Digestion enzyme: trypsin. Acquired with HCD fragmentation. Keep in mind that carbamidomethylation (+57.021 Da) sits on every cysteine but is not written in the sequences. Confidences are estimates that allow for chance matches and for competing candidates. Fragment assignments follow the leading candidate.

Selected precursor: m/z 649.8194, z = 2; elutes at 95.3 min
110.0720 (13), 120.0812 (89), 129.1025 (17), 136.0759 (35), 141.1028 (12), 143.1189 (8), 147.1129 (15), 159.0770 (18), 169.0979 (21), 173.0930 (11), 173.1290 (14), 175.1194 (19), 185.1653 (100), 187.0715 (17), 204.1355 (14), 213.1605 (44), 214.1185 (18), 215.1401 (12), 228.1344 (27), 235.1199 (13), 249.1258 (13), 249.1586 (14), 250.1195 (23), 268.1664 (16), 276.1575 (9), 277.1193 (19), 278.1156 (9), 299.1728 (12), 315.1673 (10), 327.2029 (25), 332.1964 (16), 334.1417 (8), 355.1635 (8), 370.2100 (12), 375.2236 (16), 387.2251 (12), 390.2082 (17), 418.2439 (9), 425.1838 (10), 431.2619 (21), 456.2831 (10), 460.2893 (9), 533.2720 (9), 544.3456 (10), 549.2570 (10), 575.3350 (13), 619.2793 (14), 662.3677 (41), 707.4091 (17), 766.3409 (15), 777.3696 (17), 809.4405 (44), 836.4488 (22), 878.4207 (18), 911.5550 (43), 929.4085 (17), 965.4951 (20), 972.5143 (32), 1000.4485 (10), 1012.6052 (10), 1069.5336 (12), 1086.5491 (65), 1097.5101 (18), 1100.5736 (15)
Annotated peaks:
y1 +K	147.1129
y2 +G	204.1355
y3 +Q	332.1964
y4 +V	431.2619
y5 +L	544.3456
y6 +Y	707.4091
y7 +E	836.4488
y8 +E	965.4951
b2 +DA	187.0715
b3 +F	334.1417
y1-18	129.1025
y3-17	315.1673
a2	159.0770
F immonium	120.0812
Y immonium	136.0759
Potential peptides: {"DAFEEYLVQGK": 0.99}
Molecular formula: C59H87N13O20 | Calculated mass: 1297.6190 Da | Mass error: +4.0 ppm | Explained intensity: 26% | Backbone bonds with an ion: 9 of 10 | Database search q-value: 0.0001 | Precursor neutral mass: 1297.624 Da | Order taken from the database: D1-A2